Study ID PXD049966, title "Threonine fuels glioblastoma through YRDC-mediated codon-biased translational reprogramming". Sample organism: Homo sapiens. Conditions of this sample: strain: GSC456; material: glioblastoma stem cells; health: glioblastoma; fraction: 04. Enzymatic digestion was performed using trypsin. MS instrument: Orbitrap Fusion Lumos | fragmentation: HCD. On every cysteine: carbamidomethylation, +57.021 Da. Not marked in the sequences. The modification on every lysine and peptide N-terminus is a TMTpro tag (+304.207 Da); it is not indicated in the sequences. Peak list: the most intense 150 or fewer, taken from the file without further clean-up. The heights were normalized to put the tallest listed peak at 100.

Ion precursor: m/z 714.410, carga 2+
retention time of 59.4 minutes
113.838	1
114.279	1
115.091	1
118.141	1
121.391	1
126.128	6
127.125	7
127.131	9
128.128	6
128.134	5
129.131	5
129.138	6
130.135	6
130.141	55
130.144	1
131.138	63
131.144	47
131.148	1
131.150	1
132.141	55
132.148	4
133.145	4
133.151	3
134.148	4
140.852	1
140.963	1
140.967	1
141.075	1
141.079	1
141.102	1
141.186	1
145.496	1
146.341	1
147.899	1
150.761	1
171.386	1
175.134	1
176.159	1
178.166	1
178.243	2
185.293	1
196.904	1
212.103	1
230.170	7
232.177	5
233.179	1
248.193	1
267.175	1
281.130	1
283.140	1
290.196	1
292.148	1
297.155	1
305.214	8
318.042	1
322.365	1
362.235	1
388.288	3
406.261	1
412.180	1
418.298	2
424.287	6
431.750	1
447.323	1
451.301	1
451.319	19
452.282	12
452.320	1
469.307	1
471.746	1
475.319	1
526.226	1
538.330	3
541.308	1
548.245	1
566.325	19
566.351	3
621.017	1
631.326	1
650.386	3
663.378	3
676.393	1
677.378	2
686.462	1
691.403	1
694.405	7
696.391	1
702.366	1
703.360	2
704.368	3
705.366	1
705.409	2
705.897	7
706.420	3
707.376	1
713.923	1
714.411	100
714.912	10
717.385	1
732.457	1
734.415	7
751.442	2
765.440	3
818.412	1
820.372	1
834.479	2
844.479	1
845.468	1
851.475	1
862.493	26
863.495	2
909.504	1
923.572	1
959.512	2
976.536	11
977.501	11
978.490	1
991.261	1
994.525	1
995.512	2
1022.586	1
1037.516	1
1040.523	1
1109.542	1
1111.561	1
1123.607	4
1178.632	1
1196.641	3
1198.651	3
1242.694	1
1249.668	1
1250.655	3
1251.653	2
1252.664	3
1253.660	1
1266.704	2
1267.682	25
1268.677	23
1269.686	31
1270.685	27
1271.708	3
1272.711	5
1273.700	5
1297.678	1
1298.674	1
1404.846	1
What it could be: {"FNPAQDK": "99%"}
PTMs: only the fixed ones
Theoretical neutral mass: 1426.8066 Da
Explained intensity: 72%
Bond coverage: 6 of 6
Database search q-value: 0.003
Protein match: Podocalyxin (PODXL, O00592)
Location: 388-394
Taxon: Homo sapiens
Neutral mass: 1426.805 Da
Specificity: one end was not made by the enzyme
Order not fixed by the main ion series: none
Ions assigned: parent^2+ = 714.41; tag reporter = 131.14; tag reporter = 130.14; tag reporter = 132.14; tag reporter = 131.14; y5 = 862.49; y1 = 451.32; b2 = 566.33; b1 = 452.28; y6 = 976.54; b6 = 977.50; parent^2+ iso1 = 714.91; tag reporter = 127.13; intact tag = 305.21; tag reporter = 127.13; parent-17^2+ = 705.90; y3 = 694.41; b4 = 734.42; tag reporter = 128.13; tag reporter = 126.13; tag reporter = 130.14; tag reporter = 129.14; a1 = 424.29; tag reporter = 129.13; tag reporter = 128.13; tag reporter = 132.15; tag reporter = 133.15; tag reporter = 134.15; y2 = 566.35; a2 = 538.33; tag reporter = 133.15; b3 = 663.38; y4 = 765.44; a4 = 706.42; y5 iso1 = 863.50; y3-17 = 677.38; y6-17 = 959.51; parent-18^2+ = 705.41; y5^2+ = 431.75; y1 iso1 = 452.32; internal PAQ = 297.16; tag reporter = 131.15; tag reporter = 131.15; internal NP = 212.10; y5-17 = 845.47; y3-18 = 676.39; internal PAQD = 412.18; internal NPA = 283.14; b4-17 = 717.39; tag reporter = 130.14